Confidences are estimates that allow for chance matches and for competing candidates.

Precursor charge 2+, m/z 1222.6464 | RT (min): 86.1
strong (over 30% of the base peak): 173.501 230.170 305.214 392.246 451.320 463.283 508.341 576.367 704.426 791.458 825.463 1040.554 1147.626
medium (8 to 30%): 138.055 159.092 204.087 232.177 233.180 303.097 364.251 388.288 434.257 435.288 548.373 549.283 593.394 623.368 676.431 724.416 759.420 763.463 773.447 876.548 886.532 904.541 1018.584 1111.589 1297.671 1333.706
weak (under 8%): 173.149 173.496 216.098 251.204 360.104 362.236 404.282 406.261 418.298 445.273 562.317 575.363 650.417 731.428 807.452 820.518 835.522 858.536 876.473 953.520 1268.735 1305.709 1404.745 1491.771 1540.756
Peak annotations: 451.320 [y_1 +K(+304.21)] | 508.341 [y_2 +G] | 623.368 [y_3 +D] | 724.416 [y_4 +T] | 825.463 [y_5 +T] | 953.520 [y_6 +Q] | 1040.554 [y_7 +S] | 1111.589 [y_8 +A] | 1297.671 [y_9 +W] | 1540.756 [y_11 +NE] | 392.246 [b_1 +(+304.21)-S] | 463.283 [b_2 +A] | 576.367 [b_3 +L] | 704.426 [b_4 +Q] | 791.458 [b_5 +S] | 904.541 [b_6 +I] | 1018.584 [b_7 +N] | 1147.626 [b_8 +E] | 1333.706 [b_9 +W] | 1404.745 [b_10 +A] | 1491.771 [b_11 +S] | 807.452 [y_5-H2O] | 445.273 [b_2-H2O] | 773.447 [b_5-H2O] | 886.532 [b_6-H2O] | 364.251 [a_1] | 435.288 [a_2] | 548.373 [a_3] | 676.431 [a_4] | 763.463 [a_5] | 876.548 [a_6] | 1305.709 [a_9] | 216.098 [internal QS] | 159.092 [W immonium] | 305.214 [cleaved tag]
Putative peptide: (+304.21)-SALQSINEWASQTTDGK(+304.21)
Est. probability: 99%
Next best: n/a
Formula: C93[13C]14H172N24[15N]4O36
Monoisotopic mass: 2443.2840 Da
Share of listed intensity explained: 73%
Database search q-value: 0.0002
Protein match: Serpin H1 (Serpinh1, P29457)
Residues: 167-183
Organism: Rattus norvegicus
Observed mass: 2443.278 Da

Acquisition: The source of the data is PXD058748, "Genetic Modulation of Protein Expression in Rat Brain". Sample species: Rattus norvegicus. Enzyme used for proteolysis: trypsin. These are HCD spectra acquired on Orbitrap Fusion.